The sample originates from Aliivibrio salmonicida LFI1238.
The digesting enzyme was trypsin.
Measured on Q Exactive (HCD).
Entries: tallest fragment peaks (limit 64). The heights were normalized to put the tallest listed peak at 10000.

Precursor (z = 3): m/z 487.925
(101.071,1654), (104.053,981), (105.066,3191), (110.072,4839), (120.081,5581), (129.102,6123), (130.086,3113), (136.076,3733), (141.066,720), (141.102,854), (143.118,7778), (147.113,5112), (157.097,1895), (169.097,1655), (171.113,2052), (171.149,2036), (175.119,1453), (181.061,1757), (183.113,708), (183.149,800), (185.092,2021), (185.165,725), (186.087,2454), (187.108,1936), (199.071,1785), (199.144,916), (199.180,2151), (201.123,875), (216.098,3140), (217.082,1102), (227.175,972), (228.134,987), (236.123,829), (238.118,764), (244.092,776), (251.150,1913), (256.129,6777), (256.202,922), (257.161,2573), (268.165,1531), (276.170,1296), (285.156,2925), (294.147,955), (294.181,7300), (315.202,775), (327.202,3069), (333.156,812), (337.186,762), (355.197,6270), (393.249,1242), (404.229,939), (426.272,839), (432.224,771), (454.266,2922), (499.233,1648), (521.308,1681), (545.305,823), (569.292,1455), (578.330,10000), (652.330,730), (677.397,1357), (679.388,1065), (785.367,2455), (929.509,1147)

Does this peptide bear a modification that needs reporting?
Modifications to report: none.

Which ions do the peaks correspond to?
147.113 is y(1), 294.181 is y(2), 393.249 is y(3), 521.308 is y(5), 578.330 is y(6), 677.397 is y(7), 185.092 is b(2), 256.129 is b(3), 355.197 is b(4), 454.266 is b(5), 569.292 is b(6), 785.367 is b(8), 129.102 is y(1)-H2O, 130.086 is y(1)-NH3, 276.170 is y(2)-H2O, 238.118 is b(3)-H2O, 337.186 is b(4)-H2O, 652.330 is b(7)-H2O, 157.097 is a(2), 228.134 is a(3), 327.202 is a(4), 426.272 is a(5), 141.102 is internal PA-CO, 143.118 is internal AV-CO, 169.097 is internal PA, 171.113 is internal AV, 171.149 is internal VV-CO, 186.087 is internal GGA, 199.071 is internal DT-H2O, 199.144 is internal VV, 217.082 is internal DT, 268.165 is internal PAV, 285.156 is internal VGGA, 120.081 is imm F

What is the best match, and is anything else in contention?
SPAVVDTDVGGAVFK, probability 99%

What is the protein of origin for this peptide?
Membrane protein (VSAL_II0599, B6ERM0), residues 84 to 98.

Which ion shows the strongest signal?
That peak, m/z 578.330, is y(6): the last 6 residues (GGAVFK), charge 1+.